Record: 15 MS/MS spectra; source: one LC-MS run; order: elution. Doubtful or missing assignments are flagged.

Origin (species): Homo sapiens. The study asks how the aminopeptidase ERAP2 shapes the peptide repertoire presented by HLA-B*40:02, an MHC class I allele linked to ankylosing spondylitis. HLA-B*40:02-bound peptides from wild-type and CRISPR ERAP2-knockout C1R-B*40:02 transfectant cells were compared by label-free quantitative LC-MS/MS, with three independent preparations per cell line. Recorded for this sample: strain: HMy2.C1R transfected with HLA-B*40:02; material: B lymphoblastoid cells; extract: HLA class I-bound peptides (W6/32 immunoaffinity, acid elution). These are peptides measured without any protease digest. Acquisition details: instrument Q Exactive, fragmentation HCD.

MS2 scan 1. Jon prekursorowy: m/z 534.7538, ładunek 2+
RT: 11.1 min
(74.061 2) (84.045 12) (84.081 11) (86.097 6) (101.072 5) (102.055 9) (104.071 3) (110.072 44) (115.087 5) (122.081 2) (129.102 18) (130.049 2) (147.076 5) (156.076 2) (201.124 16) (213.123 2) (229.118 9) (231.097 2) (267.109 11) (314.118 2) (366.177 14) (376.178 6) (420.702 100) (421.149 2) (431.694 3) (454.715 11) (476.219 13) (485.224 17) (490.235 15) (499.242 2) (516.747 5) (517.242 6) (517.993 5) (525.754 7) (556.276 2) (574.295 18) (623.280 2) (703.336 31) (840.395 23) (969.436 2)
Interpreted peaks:
574.295,y(5)
703.336,y(6) +E
840.395,y(7) +H
420.702,y(7)++
969.436,y(8) +E
485.224,y(8)++
229.118,b(2) +VE
366.177,b(3) +H
623.280,b(5) +EQ
454.715,b(7)++ +RE
490.235,b(8)++ +A
476.219,y(8)-H2O++
201.124,a(2)
525.754,parent-H2O++
267.109,internal-EH
84.045,E-H2O immonium
101.072,Q immonium
102.055,E immonium
110.072,H immonium
Suggested sequence: VEHEQREAA, probability 0.90
Modified residues: none; Precursor mass error: -6.1 ppm; Source protein: Interferon regulatory factor 2-binding protein 2 (IRF2BP2, Q7Z5L9); Position in protein: 247-255

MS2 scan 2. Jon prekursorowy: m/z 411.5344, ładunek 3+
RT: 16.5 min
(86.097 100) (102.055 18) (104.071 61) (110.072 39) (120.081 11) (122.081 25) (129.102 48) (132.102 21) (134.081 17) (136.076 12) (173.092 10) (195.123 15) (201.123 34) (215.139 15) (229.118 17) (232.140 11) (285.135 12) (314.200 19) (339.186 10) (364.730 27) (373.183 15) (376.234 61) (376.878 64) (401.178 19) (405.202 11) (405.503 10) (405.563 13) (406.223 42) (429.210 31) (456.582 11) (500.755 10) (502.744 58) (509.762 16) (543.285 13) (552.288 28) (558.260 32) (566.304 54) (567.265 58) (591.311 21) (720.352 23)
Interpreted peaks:
591.311,y(5)
720.352,y(6) +E
429.210,y(7)++ +H
502.744,y(8)++ +F
567.265,y(9)++ +E
229.118,b(2) +VE
558.260,y(9)-H2O++
201.123,a(2)
102.055,E immonium
110.072,H immonium
120.081,F immonium
Suggested sequence: VEFHEHRHAA, probability 0.99
Modified residues: none; Precursor mass error: -2.7 ppm; Source protein: Cytotoxic granule associated RNA binding protein TIA1 (TIA1, P31483); Position in protein: 51-60

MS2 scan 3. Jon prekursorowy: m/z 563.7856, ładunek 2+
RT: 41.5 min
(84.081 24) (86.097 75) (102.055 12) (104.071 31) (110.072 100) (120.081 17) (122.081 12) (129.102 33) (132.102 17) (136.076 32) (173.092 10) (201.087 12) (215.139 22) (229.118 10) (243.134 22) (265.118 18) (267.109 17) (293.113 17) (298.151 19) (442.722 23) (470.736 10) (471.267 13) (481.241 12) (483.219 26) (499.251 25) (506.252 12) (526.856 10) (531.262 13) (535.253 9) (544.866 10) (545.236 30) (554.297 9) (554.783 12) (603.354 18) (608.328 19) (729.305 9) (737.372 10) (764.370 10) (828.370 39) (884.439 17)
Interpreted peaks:
471.267,y(4)
608.328,y(5) +H
737.372,y(6) +E
884.439,y(7) +F
442.722,y(7)++
243.134,b(2) +LE
470.736,b(7)++
506.252,b(8)++ +A
215.139,a(2)
554.783,parent-H2O++
267.109,internal-EH
86.097,L/I immonium
102.055,E immonium
110.072,H immonium
120.081,F immonium
Suggested sequence: LEFEHQRAP, probability 0.99
Modified residues: none; Precursor mass error: -0.1 ppm; Source protein: Neutral alpha-glucosidase AB (GANAB, Q14697); Position in protein: 176-184

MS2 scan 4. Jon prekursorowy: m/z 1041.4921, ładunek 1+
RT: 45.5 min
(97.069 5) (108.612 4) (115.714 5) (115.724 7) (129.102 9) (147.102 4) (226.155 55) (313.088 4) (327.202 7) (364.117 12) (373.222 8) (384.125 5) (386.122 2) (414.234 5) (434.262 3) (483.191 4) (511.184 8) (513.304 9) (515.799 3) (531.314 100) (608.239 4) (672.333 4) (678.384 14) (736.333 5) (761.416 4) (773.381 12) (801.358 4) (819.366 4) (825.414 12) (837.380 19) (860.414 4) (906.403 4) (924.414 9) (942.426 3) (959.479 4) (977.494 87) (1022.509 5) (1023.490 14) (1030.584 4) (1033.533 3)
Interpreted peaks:
434.262,y(4)
531.314,y(5) +P
678.384,y(6) +F
825.414,y(7) +M(+15.99)
364.117,b(3) +SEM(+15.99)
511.184,b(4) +F
608.239,b(5) +P
736.333,b(6) +K
837.380,b(7) +T
924.414,b(8) +S
513.304,y(5)-H2O
761.416,y(7)-CH4SO
672.333,b(6)-CH4SO
773.381,b(7)-CH4SO
819.366,b(7)-H2O
860.414,b(8)-CH4SO
906.403,b(8)-H2O
483.191,a(4)
977.494,parent-CH4SO
1023.490,parent-H2O
226.155,internal-PK
327.202,internal-PKT
373.222,internal-FPK
414.234,internal-PKTS
Suggested sequence: SEM(+15.99)FPKTSV, probability 0.99
Modified residues: oxidation on M3; Precursor mass error: -0.0 ppm; Source protein: Zinc finger protein 217 (ZNF217, O75362); Position in protein: 839-847

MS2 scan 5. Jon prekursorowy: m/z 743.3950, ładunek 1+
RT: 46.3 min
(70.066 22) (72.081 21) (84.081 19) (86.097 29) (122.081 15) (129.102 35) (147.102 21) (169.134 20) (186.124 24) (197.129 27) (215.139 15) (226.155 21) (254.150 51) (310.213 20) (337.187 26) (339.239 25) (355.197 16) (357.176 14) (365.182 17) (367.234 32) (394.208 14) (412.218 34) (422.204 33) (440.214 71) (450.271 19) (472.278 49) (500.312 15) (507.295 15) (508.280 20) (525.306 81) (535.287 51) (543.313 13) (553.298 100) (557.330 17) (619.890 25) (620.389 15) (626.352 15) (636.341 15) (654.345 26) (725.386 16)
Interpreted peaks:
500.312,y(5)
557.330,y(6) +G
440.214,b(5)
553.298,b(6) +I
654.345,b(7) +T
422.204,b(5)-H2O
535.287,b(6)-H2O
636.341,b(7)-H2O
412.218,a(5)
525.306,a(6)
626.352,a(7)
725.386,parent-H2O
254.150,internal-GPV
310.213,internal-PVI
367.234,internal-GPVI
70.066,P immonium
72.081,V immonium
86.097,L/I immonium
Suggested sequence: GEGPVITA, probability 0.99
Modified residues: none; Precursor mass error: +2.2 ppm; Source protein: Lon protease homolog, mitochondrial (LONP1, P36776); Position in protein: 104-111

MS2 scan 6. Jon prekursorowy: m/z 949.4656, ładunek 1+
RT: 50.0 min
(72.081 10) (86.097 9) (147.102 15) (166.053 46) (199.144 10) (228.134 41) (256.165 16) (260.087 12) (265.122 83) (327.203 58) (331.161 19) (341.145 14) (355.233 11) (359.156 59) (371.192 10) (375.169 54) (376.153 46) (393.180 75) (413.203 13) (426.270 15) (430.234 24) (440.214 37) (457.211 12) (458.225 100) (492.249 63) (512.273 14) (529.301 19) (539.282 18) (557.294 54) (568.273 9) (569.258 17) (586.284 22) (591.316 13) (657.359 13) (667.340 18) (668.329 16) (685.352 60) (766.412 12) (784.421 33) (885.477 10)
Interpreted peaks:
166.053,y(1) +M(+15.99)
265.122,y(2) +V
393.180,y(3) +Q
492.249,y(4) +V
591.316,y(5) +V
260.087,b(3) +SDG
359.156,b(4) +V
458.225,b(5) +V
557.294,b(6) +V
685.352,b(7) +Q
784.421,b(8) +V
375.169,y(3)-H2O
341.145,b(4)-H2O
440.214,b(5)-H2O
539.282,b(6)-H2O
667.340,b(7)-H2O
668.329,b(7)-NH3
766.412,b(8)-H2O
331.161,a(4)
529.301,a(6)
657.359,a(7)
199.144,internal-VV
228.134,internal-VQ
256.165,internal-GVV
327.203,internal-VVQ
355.233,internal-GVVV
371.192,internal-DGVV
426.270,internal-VVVQ
72.081,V immonium
Suggested sequence: SDGVVVQVM(+15.99), probability 0.99
Modified residues: oxidation on M9; Precursor mass error: -0.3 ppm; Source protein: Ras GTPase-activating protein-binding protein 2 (G3BP2, Q9UN86); Position in protein: 87-95

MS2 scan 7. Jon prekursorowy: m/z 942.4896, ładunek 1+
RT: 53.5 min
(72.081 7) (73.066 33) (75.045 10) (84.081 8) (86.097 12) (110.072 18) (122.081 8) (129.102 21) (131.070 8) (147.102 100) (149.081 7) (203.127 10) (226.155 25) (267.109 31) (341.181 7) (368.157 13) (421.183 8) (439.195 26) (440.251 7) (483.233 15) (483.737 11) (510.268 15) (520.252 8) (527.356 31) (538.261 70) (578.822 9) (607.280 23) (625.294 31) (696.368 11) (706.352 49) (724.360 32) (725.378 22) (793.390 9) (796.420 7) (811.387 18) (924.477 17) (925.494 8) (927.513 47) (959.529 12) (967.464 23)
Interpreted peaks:
267.109,b(2) +HE
368.157,b(3) +T
439.195,b(4) +A
538.261,b(5) +V
625.294,b(6) +S
724.360,b(7) +V
811.387,b(8) +S
421.183,b(4)-H2O
520.252,b(5)-H2O
607.280,b(6)-H2O
706.352,b(7)-H2O
793.390,b(8)-H2O
510.268,a(5)
696.368,a(7)
924.477,parent-H2O
72.081,V immonium
86.097,L/I immonium
110.072,H immonium
Suggested sequence: HETAVSVSL, probability 0.99
Modified residues: none; Precursor mass error: +0.5 ppm; Source protein: Phospholipid-transporting ATPase IF (ATP11B, Q9Y2G3); Position in protein: 710-718

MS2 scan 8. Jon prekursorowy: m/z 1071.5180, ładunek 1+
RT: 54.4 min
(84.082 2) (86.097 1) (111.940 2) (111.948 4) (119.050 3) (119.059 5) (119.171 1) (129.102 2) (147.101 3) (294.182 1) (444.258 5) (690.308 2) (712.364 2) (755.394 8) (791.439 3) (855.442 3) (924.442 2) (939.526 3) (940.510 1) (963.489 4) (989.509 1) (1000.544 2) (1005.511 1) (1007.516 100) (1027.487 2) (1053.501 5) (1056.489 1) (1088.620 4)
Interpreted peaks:
855.442,y(7)
791.439,y(7)-CH4SO
1007.516,parent-CH4SO
1053.501,parent-H2O
Suggested sequence: TDRVM(+15.99)TVSF, probability 0.60

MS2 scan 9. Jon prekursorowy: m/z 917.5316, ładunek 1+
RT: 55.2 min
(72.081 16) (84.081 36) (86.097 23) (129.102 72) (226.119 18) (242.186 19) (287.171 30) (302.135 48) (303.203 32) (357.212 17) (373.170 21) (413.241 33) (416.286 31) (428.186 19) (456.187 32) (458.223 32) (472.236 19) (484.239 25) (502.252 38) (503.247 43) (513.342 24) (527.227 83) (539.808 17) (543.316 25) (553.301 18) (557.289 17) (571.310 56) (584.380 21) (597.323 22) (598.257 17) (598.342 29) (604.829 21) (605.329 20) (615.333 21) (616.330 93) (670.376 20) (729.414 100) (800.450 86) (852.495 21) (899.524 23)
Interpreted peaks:
303.203,y(3) +KGV
416.286,y(4) +L
502.252,b(5)
615.333,b(6) +L
800.450,b(8) +KG
484.239,b(5)-H2O
597.323,b(6)-H2O
899.524,parent-H2O
72.081,V immonium
84.081,K-NH3 immonium
86.097,L/I immonium
Suggested sequence: TETGILKGV, probability 0.90
Modified residues: none; Precursor mass error: +1.5 ppm; Source protein: WD repeat-containing protein 74 (WDR74, Q6RFH5); Position in protein: 15-23

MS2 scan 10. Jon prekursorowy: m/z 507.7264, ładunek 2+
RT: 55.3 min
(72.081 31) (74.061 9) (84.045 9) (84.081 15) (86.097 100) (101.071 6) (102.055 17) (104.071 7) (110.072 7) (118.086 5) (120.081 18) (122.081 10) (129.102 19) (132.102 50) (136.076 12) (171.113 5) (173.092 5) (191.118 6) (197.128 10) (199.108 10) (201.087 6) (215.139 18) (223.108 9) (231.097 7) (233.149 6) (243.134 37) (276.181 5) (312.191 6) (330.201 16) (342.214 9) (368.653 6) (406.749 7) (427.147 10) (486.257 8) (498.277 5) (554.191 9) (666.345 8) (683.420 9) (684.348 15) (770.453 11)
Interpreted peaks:
132.102,y(1) +I
554.191,b(4)
243.134,y(2)-H2O
231.097,internal-TE
72.081,V immonium
74.061,T immonium
84.045,E-H2O immonium
86.097,L/I immonium
102.055,E immonium
136.076,Y immonium
Suggested sequence: YENM(+15.99)VTEI, probability 0.90
Modified residues: oxidation on M4; Precursor mass error: +0.7 ppm; Source protein: UV excision repair protein RAD23 homolog B (RAD23B, P54727); Position in protein: 190-197

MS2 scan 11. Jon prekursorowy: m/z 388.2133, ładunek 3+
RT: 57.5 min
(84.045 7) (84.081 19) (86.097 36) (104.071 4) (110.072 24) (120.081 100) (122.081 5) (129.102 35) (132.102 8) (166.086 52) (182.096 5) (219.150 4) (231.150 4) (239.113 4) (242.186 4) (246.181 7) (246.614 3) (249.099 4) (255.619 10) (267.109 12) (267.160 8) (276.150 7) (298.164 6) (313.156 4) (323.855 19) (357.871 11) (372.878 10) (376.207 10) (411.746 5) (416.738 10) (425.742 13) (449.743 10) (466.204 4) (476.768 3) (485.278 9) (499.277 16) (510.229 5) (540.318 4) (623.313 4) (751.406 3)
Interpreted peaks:
166.086,y(1) +F
313.156,y(2) +F
540.318,y(4) +KV
267.109,b(2) +HE
510.229,b(4) +KD
255.619,b(4)++
623.313,b(5) +I
751.406,b(6) +K
376.207,b(6)++
425.742,b(7)++ +V
499.277,b(8)++ +F
249.099,b(2)-H2O
246.614,b(4)-H2O++
416.738,b(7)-H2O++
239.113,a(2)
242.186,internal-IK
84.045,E-H2O immonium
84.081,K-NH3 immonium
86.097,L/I immonium
110.072,H immonium
120.081,F immonium
Suggested sequence: HEKDIKVFF, probability 0.99
Modified residues: none; Precursor mass error: -0.1 ppm; Source protein: Procollagen-lysine,2-oxoglutarate 5-dioxygenase 2 (PLOD2, O00469); Position in protein: 339-347

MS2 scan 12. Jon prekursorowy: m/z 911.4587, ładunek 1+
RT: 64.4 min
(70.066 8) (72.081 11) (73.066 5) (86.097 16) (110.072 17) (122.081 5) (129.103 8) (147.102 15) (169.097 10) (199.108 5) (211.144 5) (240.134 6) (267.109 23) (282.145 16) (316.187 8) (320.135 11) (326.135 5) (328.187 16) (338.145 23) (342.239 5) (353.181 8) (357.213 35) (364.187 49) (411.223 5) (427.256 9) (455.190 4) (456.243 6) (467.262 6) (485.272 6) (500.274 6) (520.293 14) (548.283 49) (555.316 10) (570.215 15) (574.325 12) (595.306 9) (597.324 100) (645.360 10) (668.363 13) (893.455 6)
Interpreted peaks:
364.187,y(3) +PTF
574.325,y(5) +PI
645.360,y(6) +A
267.109,b(2) +HE
338.145,b(3) +A
548.283,b(5) +PI
893.455,parent-H2O
70.066,P immonium
86.097,L/I immonium
110.072,H immonium
Suggested sequence: HEAPIPTF, probability 0.90
Modified residues: none; Precursor mass error: -3.8 ppm; Source protein: SH2 domain-containing protein 2A (SH2D2A, Q9NP31); Position in protein: 14-21
Likely co-fragmented peptide: LEAPPSPSL (1+), giving y(3) 316.187, b(4) 411.223, y(5) 500.274, b(6) 595.306, y(6) 597.324, y(7) 668.363

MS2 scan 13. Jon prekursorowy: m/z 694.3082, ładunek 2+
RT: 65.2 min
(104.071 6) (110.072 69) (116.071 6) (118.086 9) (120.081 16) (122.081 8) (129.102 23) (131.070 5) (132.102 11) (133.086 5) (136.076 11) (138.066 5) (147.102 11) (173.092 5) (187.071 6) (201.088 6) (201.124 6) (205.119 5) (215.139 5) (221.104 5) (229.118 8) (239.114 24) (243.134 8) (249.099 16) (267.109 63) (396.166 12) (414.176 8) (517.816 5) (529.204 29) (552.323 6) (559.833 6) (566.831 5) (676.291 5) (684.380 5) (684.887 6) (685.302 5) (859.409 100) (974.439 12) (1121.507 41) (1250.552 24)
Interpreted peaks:
859.409,y(6)
974.439,y(7) +D
1121.507,y(8) +F
1250.552,y(9) +E
267.109,b(2) +HE
414.176,b(3) +F
529.204,b(4) +D
249.099,b(2)-H2O
396.166,b(3)-H2O
239.114,a(2)
685.302,parent-H2O++
110.072,H immonium
120.081,F immonium
136.076,Y immonium
Suggested sequence: HEFDPYFNYR, probability 0.90
Modified residues: none; Precursor mass error: +1.8 ppm; Source protein: Dolichyl-diphosphooligosaccharide--protein glycosyltransferase subunit STT3A (STT3A, P46977); Position in protein: 46-55

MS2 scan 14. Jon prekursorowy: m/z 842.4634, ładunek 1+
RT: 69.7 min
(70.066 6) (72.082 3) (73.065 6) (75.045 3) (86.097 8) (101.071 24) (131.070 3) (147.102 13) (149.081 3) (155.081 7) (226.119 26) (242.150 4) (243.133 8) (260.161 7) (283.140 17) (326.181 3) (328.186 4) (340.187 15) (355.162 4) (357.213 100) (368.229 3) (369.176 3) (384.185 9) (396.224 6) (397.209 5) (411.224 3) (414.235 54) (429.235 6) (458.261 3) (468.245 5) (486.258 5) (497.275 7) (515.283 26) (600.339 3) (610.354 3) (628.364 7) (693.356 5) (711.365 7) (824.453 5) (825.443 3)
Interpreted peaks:
260.161,y(2) +QL
357.213,y(3) +P
414.235,y(4) +G
515.283,y(5) +T
628.364,y(6) +L
328.186,b(3) +VDL
429.235,b(4) +T
486.258,b(5) +G
711.365,b(7) +PQ
242.150,y(2)-H2O
396.224,y(4)-H2O
397.209,y(4)-NH3
497.275,y(5)-H2O
610.354,y(6)-H2O
411.224,b(4)-H2O
468.245,b(5)-H2O
693.356,b(7)-H2O
458.261,a(5)
824.453,parent-H2O
825.443,parent-NH3
155.081,internal-GP
226.119,internal-PQ
283.140,internal-GPQ
384.185,internal-TGPQ
70.066,P immonium
72.082,V immonium
86.097,L/I immonium
101.071,Q immonium
Suggested sequence: VDLTGPQL, probability 0.99
Modified residues: none; Precursor mass error: +1.9 ppm; Source protein: Proteasome subunit beta type-10 (PSMB10, P40306); Position in protein: 142-149

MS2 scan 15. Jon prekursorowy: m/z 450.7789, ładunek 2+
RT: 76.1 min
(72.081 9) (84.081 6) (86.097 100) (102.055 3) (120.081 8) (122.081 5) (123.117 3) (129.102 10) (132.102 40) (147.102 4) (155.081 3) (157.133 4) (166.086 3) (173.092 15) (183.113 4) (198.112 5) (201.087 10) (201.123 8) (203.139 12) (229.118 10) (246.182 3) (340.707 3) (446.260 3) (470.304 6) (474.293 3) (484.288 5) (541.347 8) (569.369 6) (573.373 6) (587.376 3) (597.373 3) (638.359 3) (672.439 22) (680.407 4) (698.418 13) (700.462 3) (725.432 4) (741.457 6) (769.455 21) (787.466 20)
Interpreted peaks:
132.102,y(1) +L
203.139,y(2) +A
573.373,y(5) +RIT
672.439,y(6) +V
787.466,y(7) +D
229.118,b(2) +LD
484.288,b(4) +VR
597.373,b(5) +I
698.418,b(6) +T
769.455,b(7) +A
680.407,b(6)-H2O
340.707,b(6)-H2O++
201.123,a(2)
741.457,a(7)
155.081,internal-TA-H2O
173.092,internal-TA
72.081,V immonium
86.097,L/I immonium
Suggested sequence: LDVRITAL, probability 0.99
Modified residues: none; Precursor mass error: -0.9 ppm; Source protein: Nucleoprotein TPR (TPR, P12270); Position in protein: 1595-1602